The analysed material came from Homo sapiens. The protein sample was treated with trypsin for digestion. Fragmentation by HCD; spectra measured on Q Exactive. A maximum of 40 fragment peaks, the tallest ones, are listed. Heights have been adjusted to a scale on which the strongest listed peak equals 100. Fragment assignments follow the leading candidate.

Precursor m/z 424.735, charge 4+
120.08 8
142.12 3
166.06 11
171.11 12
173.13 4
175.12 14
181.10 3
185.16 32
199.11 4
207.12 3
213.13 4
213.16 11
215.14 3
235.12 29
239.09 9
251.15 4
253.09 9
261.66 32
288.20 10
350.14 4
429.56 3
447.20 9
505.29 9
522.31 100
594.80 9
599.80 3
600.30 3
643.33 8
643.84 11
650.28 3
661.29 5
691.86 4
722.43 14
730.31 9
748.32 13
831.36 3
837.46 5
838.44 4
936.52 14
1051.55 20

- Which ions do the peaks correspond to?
  175.12 y1; 288.20 y2; 213.13 y3++; 522.31 y4; 261.66 y4++; 722.43 y6; 837.46 y7; 936.52 y8; 1051.55 y9; 594.80 y10++; 643.33 y11++; 691.86 y12++; 213.16 b2; 505.29 y4-NH3; 185.16 a2; 171.11 int(TP-CO); 181.10 int(TP-H2O); 199.11 int(TP); 207.12 int(PH-CO); 215.14 int(LT); 235.12 int(PH); 251.15 int(HL); 253.09 int(HD); 350.14 int(PHD); 447.20 int(PPHD); 661.29 int(PPHDVD); 643.84 y11++ iso1

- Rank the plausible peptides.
  VLTPPHDVDSLPHLR
Chance of being right: 99%